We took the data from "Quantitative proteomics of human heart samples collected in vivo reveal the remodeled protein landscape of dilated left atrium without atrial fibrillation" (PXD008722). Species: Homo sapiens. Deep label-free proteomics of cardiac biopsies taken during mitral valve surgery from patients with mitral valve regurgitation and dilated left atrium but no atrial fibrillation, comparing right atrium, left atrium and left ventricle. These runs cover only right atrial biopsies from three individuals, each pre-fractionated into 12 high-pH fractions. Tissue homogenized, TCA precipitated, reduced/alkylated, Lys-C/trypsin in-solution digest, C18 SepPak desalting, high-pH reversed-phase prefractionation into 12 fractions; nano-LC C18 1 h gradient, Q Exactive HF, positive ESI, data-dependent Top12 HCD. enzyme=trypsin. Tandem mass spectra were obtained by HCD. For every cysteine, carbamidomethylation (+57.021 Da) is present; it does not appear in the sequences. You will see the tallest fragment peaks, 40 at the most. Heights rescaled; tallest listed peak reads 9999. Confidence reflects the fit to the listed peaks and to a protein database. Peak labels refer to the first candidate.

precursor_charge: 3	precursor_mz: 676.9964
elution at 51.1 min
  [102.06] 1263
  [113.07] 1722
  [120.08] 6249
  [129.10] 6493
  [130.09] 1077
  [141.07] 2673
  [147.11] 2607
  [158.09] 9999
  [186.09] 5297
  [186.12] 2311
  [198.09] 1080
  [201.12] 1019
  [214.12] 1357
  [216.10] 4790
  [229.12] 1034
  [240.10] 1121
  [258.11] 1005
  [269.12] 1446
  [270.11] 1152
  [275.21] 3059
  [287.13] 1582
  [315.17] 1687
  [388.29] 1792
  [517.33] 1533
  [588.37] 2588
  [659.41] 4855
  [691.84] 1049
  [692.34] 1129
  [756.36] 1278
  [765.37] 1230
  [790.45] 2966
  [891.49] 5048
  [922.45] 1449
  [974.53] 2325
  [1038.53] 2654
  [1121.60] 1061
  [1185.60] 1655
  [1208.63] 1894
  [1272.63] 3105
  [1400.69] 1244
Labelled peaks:
147.11 → y1
275.21 → y2
388.29 → y3
517.33 → y4
588.37 → y5
659.41 → y6
790.45 → y7
891.49 → y8
1038.53 → y9
1185.60 → y10
1272.63 → y11
1400.69 → y12
765.37 → y13++
922.45 → y16++
186.09 → b2
287.13 → b3
129.10 → y1-H2O
130.09 → y1-NH3
974.53 → y9-CH4SO
1121.60 → y10-CH4SO
1208.63 → y11-CH4SO
691.84 → y12-H2O++
692.34 → y12-NH3++
756.36 → y13-H2O++
269.12 → b3-H2O
270.11 → b3-NH3
158.09 → a2
186.12 → int(NV-CO)
198.09 → int(TN-H2O)
201.12 → int(VE-CO)
214.12 → int(NV)
216.10 → int(TN)
229.12 → int(VE)
240.10 → int(EQ-H2O)
258.11 → int(EQ)
315.17 → int(TNV)
102.06 → imm E
120.08 → imm F
Peptide: NATNVEQSFM[+15.9949]TMAAEIKK (confident)
Modifications: oxidation on M10
Monoisotopic mass: 2027.9656 Da
Explained intensity: 96%
Bonds covered: 15 of 17
Observed mass: 2027.967 Da
Residues whose order the peaks leave open: N1-A2, N4-V5